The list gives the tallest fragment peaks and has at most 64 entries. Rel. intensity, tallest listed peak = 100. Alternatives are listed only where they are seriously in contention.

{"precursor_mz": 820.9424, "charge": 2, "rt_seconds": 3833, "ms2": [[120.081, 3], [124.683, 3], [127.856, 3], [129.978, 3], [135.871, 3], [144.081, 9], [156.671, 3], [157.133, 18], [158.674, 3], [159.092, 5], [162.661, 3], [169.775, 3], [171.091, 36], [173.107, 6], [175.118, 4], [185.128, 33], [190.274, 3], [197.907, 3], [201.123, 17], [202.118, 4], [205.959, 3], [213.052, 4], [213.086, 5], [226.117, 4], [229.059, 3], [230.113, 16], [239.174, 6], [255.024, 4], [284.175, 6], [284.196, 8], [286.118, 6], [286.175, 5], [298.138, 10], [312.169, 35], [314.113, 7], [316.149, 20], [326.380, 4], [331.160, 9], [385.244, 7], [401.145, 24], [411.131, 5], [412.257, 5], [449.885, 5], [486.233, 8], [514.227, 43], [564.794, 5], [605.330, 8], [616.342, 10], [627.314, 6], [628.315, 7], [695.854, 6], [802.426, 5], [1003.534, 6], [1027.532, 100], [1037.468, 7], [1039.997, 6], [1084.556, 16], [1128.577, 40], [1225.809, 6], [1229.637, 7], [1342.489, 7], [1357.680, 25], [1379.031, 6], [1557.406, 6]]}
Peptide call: ALVTQTPQWQALER [confident]
Elemental formula: C73H117N21O22 | Calculated monoisotopic mass: 1639.8682 Da | Precursor error: +1.2 ppm | Backbone bonds with an ion: 8 of 13 | From protein: Glucose-6-phosphate isomerase (pgi, A0A2K8U6P2) | Species: Candidatus Thiodictyon | Order taken from the database: A1-L2, P7-Q8, Q10-E13
Matched peaks: {"175.118": "y1", "616.342": "y5", "802.426": "y6", "1027.532": "y8", "1128.577": "y9", "564.794": "y9^2", "1357.680": "y11", "185.128": "b2", "284.196": "b3", "385.244": "b4", "157.133": "a2", "331.160": "int. TQT", "159.092": "immonium W"}

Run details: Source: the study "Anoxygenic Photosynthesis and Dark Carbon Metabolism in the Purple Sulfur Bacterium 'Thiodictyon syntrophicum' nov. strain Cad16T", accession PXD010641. Derived from Candidatus Thiodictyon syntrophicum str. Cad16. The proteins had been digested by trypsin. Acquisition details: instrument Q Exactive, fragmentation HCD.